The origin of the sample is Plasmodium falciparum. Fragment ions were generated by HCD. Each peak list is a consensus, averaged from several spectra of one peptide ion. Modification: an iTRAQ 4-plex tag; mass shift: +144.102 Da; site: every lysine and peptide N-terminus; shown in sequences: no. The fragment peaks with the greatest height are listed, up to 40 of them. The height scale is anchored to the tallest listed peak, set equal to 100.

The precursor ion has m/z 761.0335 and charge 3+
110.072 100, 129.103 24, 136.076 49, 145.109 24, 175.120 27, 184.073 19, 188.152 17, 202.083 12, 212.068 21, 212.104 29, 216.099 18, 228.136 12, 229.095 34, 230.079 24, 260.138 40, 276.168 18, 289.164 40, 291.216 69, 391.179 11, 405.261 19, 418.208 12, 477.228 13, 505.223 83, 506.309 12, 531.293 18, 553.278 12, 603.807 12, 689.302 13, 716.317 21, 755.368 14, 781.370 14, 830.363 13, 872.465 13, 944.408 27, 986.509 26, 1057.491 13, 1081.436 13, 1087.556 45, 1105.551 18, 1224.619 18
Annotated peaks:
y1 +R: 175.120
y2 +N: 289.164
y3 +E: 418.208
y4 +L: 531.293
y7 +NNI: 872.465
y8 +N: 986.509
y9 +T: 1087.556
y10 +H: 1224.619
b1 +D: 260.138
b2 +M: 391.179
b3 +N: 505.223
b5 +PN: 716.317
b6 +N: 830.363
b7 +N: 944.408
b8 +L: 1057.491
y10-H2O++: 603.807
a3: 477.228
parent-NH3+++: 755.368
int(NP): 212.104
int(TN): 216.099
int(NL): 228.136
int(NN): 229.095
int(PNNNL): 553.278
Imm-H: 110.072
intact tag: 145.109
Call: DMNPNNNLHTNNNILENR 99%
Mods: only the fixed ones
Formula: C89[13C]3H149N32[15N]O33S
Theoretical neutral mass: 2280.0787 Da
Matched intensity: 66%
Order not shown by the fragments: P4-N5, N12-I14